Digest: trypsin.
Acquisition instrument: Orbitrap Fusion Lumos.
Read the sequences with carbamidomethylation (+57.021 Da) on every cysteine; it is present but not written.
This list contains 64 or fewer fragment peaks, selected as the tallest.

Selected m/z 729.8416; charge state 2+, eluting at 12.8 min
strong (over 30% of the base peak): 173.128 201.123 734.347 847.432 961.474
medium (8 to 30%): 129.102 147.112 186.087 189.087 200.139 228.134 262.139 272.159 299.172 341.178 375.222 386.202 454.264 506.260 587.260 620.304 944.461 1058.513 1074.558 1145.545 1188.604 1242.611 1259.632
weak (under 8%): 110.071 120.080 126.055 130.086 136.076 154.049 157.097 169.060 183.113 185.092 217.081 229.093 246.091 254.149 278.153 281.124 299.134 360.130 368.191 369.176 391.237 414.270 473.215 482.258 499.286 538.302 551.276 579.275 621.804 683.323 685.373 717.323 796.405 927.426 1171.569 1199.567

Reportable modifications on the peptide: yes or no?
No, none to report.

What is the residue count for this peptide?
Number of residues: 12.

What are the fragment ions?
147.112 y1 +K, 278.153 y2 +M, 391.237 y3 +L, 538.302 y4 +F, 685.373 y5 +F, 1058.513 y8 +NMQ, 1145.545 y9 +S, 621.804 y10²⁺ +P, 217.081 b2 +SE, 129.102 y1-H2O, 130.086 y1-NH3, 796.405 y6-NH3, 189.087 a2, 120.080 imm. F

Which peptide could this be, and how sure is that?
SEPSNMQFFLMK
Chance of being right: 99%
Alternative assignments: none in contention
Looks chimeric with: SLANLNLNNMLDK, 2+, precursor 730.38. Ions: 201.123 b2, 262.139 y2, 272.159 b3, 375.222 y3, 386.202 b4, 499.286 b5, 506.260 y4, 620.304 y5, 734.347 y6, 847.432 y7, 961.474 y8, 1074.558 y9, 1188.604 y10, 1259.632 y11